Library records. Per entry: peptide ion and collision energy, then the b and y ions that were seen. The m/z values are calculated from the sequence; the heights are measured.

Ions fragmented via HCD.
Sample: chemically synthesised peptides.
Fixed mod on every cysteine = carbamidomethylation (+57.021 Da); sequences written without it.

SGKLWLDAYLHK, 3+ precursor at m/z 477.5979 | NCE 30
```text
147.1128 (I=10) (y1)
280.6632 (I=5) (y4(2+))
284.1717 (I=42) (y2)
286.6632 (I=9) (b5(2+))
316.1818 (I=15) (y5(2+))
373.6952 (I=12) (y6(2+))
386.2398 (I=24) (b4)
397.2558 (I=19) (y3)
400.7187 (I=1) (b7(2+))
430.2372 (I=8) (y7(2+))
523.2769 (I=4) (y8(2+))
560.3191 (I=32) (y4)
572.3191 (I=81) (b5)
631.3562 (I=41) (y5)
642.8404 (I=2) (b11(2+))
685.4032 (I=10) (b6)
746.3832 (I=100) (y6)
800.4301 (I=16) (b7)
859.4672 (I=24) (y7)
871.4672 (I=6) (b8)
1034.5305 (I=2) (b9)
1045.5465 (I=5) (y8)
1147.6146 (I=2) (b10)
```

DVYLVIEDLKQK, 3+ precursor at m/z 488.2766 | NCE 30
```text
147.1128 (I=19) (y1)
215.1026 (I=49) (b2)
275.1714 (I=11) (y2)
378.1660 (I=14) (b3)
380.7136 (I=3) (y6(2+))
403.2664 (I=11) (y3)
437.2556 (I=35) (y7(2+))
486.7899 (I=65) (y8(2+))
491.2500 (I=8) (b4)
516.3504 (I=19) (y4)
543.3319 (I=46) (y9(2+))
624.8635 (I=59) (y10(2+))
631.3774 (I=30) (y5)
760.4199 (I=78) (y6)
873.5040 (I=100) (y7)
972.5724 (I=73) (y8)
1085.6565 (I=3) (y9)
```

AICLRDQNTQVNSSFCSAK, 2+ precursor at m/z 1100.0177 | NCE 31
```text
147.1128 (I=25) (y1)
218.1499 (I=25) (y2)
305.1819 (I=62) (y3)
345.1591 (I=25) (b3)
465.2126 (I=62) (y4)
612.2810 (I=38) (y5)
699.3130 (I=38) (y6)
729.3712 (I=38) (b6)
786.3451 (I=38) (y7)
857.4298 (I=12) (b7)
900.3880 (I=75) (y8)
971.4727 (I=25) (b8)
999.4564 (I=38) (y9)
1007.9571 (I=12) (y17(2+))
1072.5204 (I=25) (b9)
1200.5790 (I=50) (b10)
1228.5626 (I=12) (y11)
1299.6473 (I=100) (b11)
1342.6056 (I=12) (y12)
1413.6903 (I=50) (b12)
1500.7224 (I=25) (b13)
1587.7544 (I=25) (b14)
1734.8228 (I=25) (b15)
```

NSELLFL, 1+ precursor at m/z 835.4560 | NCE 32
```text
202.0822 (I=64) (b2)
279.1703 (I=15) (y2)
331.1248 (I=100) (b3)
444.2089 (I=63) (b4)
557.2930 (I=8) (b5)
```

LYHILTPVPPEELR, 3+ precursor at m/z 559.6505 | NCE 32
```text
175.1190 (I=6) (y1)
277.1547 (I=2) (b2)
288.2030 (I=8) (y2)
322.1741 (I=17) (y5(2+))
370.7005 (I=100) (y6(2+))
414.2136 (I=20) (b3)
417.2456 (I=3) (y3)
419.7447 (I=3) (b7(2+))
469.2789 (I=5) (b8(2+))
527.2977 (I=13) (b4)
546.2882 (I=5) (y4)
640.3817 (I=5) (b5)
643.3409 (I=59) (y5)
695.3743 (I=1) (b12(2+))
740.3937 (I=62) (y6)
751.9163 (I=1) (b13(2+))
838.4822 (I=2) (b7)
839.4622 (I=3) (y7)
937.5505 (I=4) (b8)
```

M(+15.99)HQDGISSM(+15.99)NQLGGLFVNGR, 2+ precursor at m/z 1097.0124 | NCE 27
```text
232.1404 (I=16) (y2)
285.1016 (I=59) (b2)
346.1833 (I=50) (y3)
413.1602 (I=39) (b3)
445.2518 (I=20) (y4)
528.1871 (I=47) (b4)
585.2086 (I=10) (b5)
592.3202 (I=42) (y5)
698.2927 (I=38) (b6)
762.4257 (I=32) (y7)
819.4471 (I=100) (y8)
932.5312 (I=31) (y9)
1023.4947 (I=15) (y19(2+))
1408.7002 (I=13) (y13)
1495.7322 (I=64) (y14)
1665.8378 (I=12) (y16)
1780.8646 (I=16) (y17)
1908.9232 (I=14) (y18)
```

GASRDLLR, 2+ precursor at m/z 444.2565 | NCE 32
```text
129.0659 (I=14) (b2)
175.1190 (I=100) (y1)
216.0979 (I=3) (b3)
288.2030 (I=9) (y2)
372.1990 (I=7) (b4)
380.2272 (I=3) (y6(2+))
401.2871 (I=33) (y3)
487.2259 (I=31) (b5)
516.3140 (I=23) (y4)
600.3100 (I=27) (b6)
713.3940 (I=33) (b7)
```

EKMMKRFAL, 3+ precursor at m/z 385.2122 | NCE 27
```text
132.1019 (I=61) (y1)
203.1390 (I=7) (y2)
258.1448 (I=2) (b2)
317.7054 (I=5) (y5(2+))
350.2074 (I=1) (y3)
383.2256 (I=28) (y6(2+))
389.1853 (I=3) (b3)
402.7146 (I=1) (b6(2+))
448.7459 (I=89) (y7(2+))
476.2488 (I=8) (b7(2+))
506.3085 (I=20) (y4)
511.7673 (I=100) (b8(2+))
512.7933 (I=27) (y8(2+))
634.4035 (I=21) (y5)
896.4845 (I=4) (y7)
```

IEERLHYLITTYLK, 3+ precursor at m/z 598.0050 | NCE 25
```text
147.1128 (I=43) (y1)
243.1339 (I=17) (b2)
260.1969 (I=17) (y2)
389.7140 (I=72) (b6(2+))
423.2602 (I=4) (y3)
471.2456 (I=100) (b7(2+))
507.7971 (I=5) (y8(2+))
524.3079 (I=6) (y4)
527.7877 (I=79) (b8(2+))
584.3297 (I=31) (b9(2+))
625.3555 (I=42) (y5)
634.8535 (I=6) (b10(2+))
641.3617 (I=5) (b5)
685.3774 (I=15) (b11(2+))
710.9192 (I=10) (y11(2+))
738.4396 (I=80) (y6)
766.9090 (I=11) (b12(2+))
775.4405 (I=47) (y12(2+))
778.4206 (I=55) (b6)
823.4510 (I=11) (b13(2+))
839.9618 (I=65) (y13(2+))
851.5237 (I=58) (y7)
941.4839 (I=10) (b7)
1014.5870 (I=30) (y8)
1054.5680 (I=4) (b8)
1167.6521 (I=5) (b9)
```

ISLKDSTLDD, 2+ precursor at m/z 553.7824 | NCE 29
```text
134.0448 (I=33) (y1)
201.1234 (I=40) (b2)
249.0717 (I=100) (y2)
362.1558 (I=4) (y3)
487.2637 (I=11) (b9(2+))
557.3293 (I=4) (b5)
644.3614 (I=2) (b6)
745.4091 (I=31) (b7)
793.3574 (I=16) (y7)
858.4931 (I=34) (b8)
906.4415 (I=33) (y8)
973.5201 (I=15) (b9)
993.4735 (I=48) (y9)
```

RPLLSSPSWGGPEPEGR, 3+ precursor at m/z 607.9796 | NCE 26
```text
175.1190 (I=1) (y1)
229.6215 (I=9) (y4(2+))
232.1404 (I=8) (y2)
254.1611 (I=1) (b2)
342.6692 (I=62) (y6(2+))
371.1799 (I=28) (y7(2+))
376.2267 (I=6) (b7(2+))
399.6907 (I=11) (y8(2+))
419.7427 (I=2) (b8(2+))
458.2358 (I=68) (y4)
480.3293 (I=6) (b4)
492.7303 (I=14) (y9(2+))
512.7823 (I=7) (b9(2+))
541.2931 (I=16) (b10(2+))
567.3613 (I=5) (b5)
569.8038 (I=13) (b11(2+))
584.7727 (I=15) (y11(2+))
587.2784 (I=8) (y5)
654.3933 (I=36) (b6)
682.8515 (I=1) (b13(2+))
684.3311 (I=62) (y6)
741.3526 (I=54) (y7)
798.3741 (I=100) (y8)
838.4781 (I=65) (b8)
984.4534 (I=11) (y9)
1024.5575 (I=20) (b9)
1071.4854 (I=8) (y10)
1081.5789 (I=24) (b10)
1138.6003 (I=24) (b11)
1364.6957 (I=2) (b13)
```